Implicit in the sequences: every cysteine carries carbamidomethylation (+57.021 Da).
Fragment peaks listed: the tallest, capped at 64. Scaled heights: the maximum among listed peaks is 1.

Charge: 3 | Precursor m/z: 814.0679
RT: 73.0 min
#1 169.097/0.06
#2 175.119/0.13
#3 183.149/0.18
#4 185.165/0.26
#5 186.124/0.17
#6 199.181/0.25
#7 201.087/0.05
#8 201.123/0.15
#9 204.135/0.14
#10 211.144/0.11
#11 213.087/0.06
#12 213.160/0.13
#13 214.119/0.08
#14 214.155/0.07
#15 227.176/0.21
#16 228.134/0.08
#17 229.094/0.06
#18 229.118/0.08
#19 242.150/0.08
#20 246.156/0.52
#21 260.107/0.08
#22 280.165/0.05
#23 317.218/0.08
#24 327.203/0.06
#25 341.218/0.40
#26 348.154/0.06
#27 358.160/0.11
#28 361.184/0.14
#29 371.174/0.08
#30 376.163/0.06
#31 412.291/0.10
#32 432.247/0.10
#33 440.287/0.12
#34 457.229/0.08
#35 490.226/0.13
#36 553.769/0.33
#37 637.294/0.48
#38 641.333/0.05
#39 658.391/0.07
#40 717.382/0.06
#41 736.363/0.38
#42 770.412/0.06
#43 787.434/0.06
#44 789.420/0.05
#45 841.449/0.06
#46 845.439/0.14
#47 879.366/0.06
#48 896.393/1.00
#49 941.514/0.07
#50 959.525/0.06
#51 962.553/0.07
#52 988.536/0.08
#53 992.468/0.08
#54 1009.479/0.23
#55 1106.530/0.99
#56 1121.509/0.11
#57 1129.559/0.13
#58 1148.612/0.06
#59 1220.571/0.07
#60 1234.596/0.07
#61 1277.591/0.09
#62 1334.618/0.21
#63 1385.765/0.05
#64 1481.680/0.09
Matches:
#1 LLNVFAEATFGGNPLCVFEDAR: 0.99
PTMs: only the fixed ones | Chemical formula: C110H166N28O33S | Calculated mass: 2439.1893 Da | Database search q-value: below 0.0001 | Protein match: PhzF family phenazine biosynthesis protein (H16_A2781, Q0K811) | Residues: 8-29 | Organism: Cupriavidus necator | Precursor neutral mass: 2439.182 Da | Stretches of unproven order: F5-A6, A8-T9
Assignments: 175.119 is y1+, 246.156 is y2+, 361.184 is y3+, 490.226 is y4+, 637.294 is y5+, 736.363 is y6+, 896.393 is y7+, 1009.479 is y8+, 1106.530 is y9+, 553.769 is y9++, 1220.571 is y10+, 1277.591 is y11+, 1334.618 is y12+, 1481.680 is y13+, 227.176 is b2+, 341.218 is b3+, 440.287 is b4+, 658.391 is b6+, 787.434 is b7+, 959.525 is b9+, 879.366 is y7-NH3+, 770.412 is b7-NH3+, 841.449 is b8-NH3+, 941.514 is b9-H2O+, 199.181 is a2+, 412.291 is a4+, 183.149 is int(PL-CO), 186.124 is int(NV-CO), 201.087 is int(AE), 211.144 is int(PL), 214.119 is int(NV), 228.134 is int(LN), 229.094 is int(GGN), 260.107 is int(CV), 327.203 is int(LNV), 348.154 is int(FAE), 371.174 is int(PLC), 376.163 is int(FGGN)

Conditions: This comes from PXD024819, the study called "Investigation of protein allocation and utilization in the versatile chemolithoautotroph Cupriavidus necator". Sample: Cupriavidus necator H16. Sample conditions: strain: H16 (DSM 428); genome: GCA_000009285.2; material: whole cells; setting: chemostat steady state; medium: minimal medium, ammonium limitation (fructose carbon source); dilution rate: 0.20 per hour. Digestion enzyme: trypsin. Which instrument and fragmentation? Q Exactive HF and HCD.